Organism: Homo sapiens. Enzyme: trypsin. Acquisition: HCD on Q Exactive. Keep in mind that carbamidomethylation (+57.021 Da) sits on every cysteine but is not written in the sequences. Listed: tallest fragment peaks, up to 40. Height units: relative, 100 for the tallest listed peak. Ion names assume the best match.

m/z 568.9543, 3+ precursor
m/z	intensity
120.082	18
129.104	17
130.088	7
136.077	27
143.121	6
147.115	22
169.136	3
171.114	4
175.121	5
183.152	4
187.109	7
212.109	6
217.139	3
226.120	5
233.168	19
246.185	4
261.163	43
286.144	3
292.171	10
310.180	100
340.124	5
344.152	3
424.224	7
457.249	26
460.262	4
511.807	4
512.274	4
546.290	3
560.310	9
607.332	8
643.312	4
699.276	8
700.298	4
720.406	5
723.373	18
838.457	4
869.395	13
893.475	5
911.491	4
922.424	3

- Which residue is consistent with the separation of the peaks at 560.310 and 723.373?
  A gap of 163.063 fits tyrosine (Y), residue mass 163.063.

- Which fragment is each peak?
  y1 +K	147.115
y2 +V	246.185
y5 +NEA	560.310
y6 +Y	723.373
y8 +GL	893.475
b3 +DSH	340.124
b6 +PFD	699.276
b8 +LG	869.395
y1-H2O	129.104
y1-NH3	130.088
internal DLG	286.144
Imm-F	120.082
Imm-Y	136.077

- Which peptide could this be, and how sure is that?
  DSHPFDLGLYNEAVK
Match confidence: almost certain, 99%
Other candidates: n/a

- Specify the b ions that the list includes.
  b3, b6 and b8.

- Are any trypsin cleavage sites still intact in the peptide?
  There are none.